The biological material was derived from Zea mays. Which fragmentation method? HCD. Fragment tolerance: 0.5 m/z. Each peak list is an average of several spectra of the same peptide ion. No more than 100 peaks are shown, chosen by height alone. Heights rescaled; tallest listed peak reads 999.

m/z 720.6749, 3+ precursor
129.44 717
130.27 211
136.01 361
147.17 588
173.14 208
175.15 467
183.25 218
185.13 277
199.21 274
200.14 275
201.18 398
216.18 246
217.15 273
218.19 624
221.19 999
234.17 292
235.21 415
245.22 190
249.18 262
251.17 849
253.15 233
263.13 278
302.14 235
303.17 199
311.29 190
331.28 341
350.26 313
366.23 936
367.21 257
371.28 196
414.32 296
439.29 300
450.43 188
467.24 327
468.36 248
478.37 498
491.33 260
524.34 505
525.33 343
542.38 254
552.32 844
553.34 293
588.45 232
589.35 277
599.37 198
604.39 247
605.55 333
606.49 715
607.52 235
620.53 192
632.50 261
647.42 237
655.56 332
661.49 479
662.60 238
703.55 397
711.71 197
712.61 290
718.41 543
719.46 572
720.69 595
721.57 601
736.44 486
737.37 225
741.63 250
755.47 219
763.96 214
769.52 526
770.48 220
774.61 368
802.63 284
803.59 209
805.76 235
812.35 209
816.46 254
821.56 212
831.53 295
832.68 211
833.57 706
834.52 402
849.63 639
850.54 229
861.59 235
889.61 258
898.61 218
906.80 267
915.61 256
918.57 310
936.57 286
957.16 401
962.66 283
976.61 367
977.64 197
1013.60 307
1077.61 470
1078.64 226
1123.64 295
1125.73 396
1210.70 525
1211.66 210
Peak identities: 147.17 y1 | 218.19 y2 | 251.17 b2 | 331.28 y3 | 366.23 b3 | 367.21 b3 iso1 | 478.37 y4 | 542.38 b9^2 | 552.32 b4 | 553.34 b4 iso1 | 589.35 y5-NH3 | 606.49 y5 | 607.52 y5 iso1 | 718.41 b6-H2O | 736.44 b6 | 737.37 b6 iso1 | 816.46 y7-NH3 | 831.53 b7-H2O | 833.57 y7 | 834.52 y7 iso1 | 849.63 b7 | 850.54 b7 iso1 | 915.61 b15^2 | 936.57 b8 | 962.66 y8 | 1077.61 y9 | 1078.64 y9 iso1
Potential peptides:
1. IHDWPSLSM(+15.99)DENLQM(+15.99)IAK - 0.99
Share of listed intensity explained: 35%
Stretches of unproven order: I1-H2, P5-S6, N12-L13